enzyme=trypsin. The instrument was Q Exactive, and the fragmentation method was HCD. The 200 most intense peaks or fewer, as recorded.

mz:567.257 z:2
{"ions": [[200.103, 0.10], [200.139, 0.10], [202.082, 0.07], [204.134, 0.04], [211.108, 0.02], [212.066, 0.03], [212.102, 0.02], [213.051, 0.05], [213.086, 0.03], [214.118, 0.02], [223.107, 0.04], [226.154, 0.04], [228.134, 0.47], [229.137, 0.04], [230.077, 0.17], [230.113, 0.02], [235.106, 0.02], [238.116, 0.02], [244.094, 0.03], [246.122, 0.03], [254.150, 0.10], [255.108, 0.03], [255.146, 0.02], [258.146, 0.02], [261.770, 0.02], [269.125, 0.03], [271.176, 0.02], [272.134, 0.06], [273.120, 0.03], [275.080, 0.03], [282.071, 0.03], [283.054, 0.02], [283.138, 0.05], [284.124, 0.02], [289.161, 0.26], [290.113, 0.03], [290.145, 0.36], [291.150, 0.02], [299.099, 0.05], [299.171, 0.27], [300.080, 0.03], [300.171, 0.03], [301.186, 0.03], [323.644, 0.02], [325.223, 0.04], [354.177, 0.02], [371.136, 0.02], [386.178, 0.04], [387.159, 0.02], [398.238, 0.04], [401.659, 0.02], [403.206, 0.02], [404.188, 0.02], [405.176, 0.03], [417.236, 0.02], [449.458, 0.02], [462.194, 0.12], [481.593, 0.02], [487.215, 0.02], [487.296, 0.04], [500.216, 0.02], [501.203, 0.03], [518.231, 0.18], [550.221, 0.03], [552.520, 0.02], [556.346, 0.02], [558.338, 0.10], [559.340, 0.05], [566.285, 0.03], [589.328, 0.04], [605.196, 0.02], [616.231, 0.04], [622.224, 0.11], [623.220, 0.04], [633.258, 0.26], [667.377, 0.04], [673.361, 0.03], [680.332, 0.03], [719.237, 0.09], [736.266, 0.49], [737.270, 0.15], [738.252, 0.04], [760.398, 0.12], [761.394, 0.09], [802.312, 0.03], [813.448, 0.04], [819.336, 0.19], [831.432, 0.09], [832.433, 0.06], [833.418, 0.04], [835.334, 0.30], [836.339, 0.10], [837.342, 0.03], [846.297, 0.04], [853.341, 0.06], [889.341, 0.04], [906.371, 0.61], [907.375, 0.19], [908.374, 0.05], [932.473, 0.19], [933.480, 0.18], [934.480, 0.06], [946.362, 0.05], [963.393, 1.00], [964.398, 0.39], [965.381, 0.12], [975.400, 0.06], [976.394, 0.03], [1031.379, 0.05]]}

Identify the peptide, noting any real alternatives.
[Carbamidomethyl]-IGAVNC[Carbamidomethyl]GDDR [85%]

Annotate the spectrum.
y2 = 290.15, y3 = 405.18, y4 = 462.19, y5 = 622.22, y6 = 736.27, y7 = 835.33, y8 = 906.37, y9 = 963.39, b2 = 228.13, b3 = 299.17, b4 = 398.24, y2-H2O = 272.13, y2-NH3 = 273.12, y3-H2O = 387.16, y5-NH3 = 605.20, y6-NH3 = 719.24, y8-NH3 = 889.34, y9-NH3 = 946.36, a2 = 200.14, a3 = 271.18, int. VN = 214.12, int. NC[Carbamidomethyl] = 275.08, b2 iso1 = 229.14, y2 iso1 = 291.15, b3 iso1 = 300.17, y6 iso1 = 737.27, y7 iso1 = 836.34, y7 iso2 = 837.34, y8 iso1 = 907.38, y8 iso2 = 908.37, y9 iso1 = 964.40

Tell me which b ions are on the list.
b2, b3 and b4.

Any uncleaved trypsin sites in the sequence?
Count: 0.